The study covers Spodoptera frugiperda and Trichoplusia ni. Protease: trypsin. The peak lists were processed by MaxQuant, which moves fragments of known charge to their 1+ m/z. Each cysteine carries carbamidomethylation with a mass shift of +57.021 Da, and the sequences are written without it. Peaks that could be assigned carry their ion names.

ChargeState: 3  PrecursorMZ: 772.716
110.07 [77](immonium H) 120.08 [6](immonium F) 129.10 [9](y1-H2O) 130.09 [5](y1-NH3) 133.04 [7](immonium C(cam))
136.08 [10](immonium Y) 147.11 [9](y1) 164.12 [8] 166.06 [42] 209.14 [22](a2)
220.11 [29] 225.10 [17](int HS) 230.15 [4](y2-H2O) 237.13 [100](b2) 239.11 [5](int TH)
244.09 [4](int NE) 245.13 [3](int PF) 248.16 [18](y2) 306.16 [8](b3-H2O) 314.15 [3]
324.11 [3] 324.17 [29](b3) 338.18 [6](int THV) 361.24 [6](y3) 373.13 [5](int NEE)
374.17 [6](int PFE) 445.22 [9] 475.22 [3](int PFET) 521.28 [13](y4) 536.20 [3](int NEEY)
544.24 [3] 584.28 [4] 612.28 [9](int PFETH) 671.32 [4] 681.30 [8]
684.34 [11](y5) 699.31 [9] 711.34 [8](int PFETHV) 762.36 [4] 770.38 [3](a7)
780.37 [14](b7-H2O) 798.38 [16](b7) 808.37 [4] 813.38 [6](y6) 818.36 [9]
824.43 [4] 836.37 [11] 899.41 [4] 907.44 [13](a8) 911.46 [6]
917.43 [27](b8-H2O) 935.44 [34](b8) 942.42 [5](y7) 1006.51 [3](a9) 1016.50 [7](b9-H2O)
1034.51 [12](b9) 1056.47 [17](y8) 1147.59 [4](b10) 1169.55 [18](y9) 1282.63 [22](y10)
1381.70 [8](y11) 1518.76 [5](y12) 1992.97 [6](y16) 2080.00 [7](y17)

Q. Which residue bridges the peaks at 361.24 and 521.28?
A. The separation is 160.04, consistent with cysteine (C) with carbamidomethylation at residue mass 160.03.

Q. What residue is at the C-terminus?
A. K (lysine).

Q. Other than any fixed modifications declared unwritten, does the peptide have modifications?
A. No, there is none to report.

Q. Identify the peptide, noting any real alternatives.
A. VHSPFETHVIINEEYCITK
Probability: 99%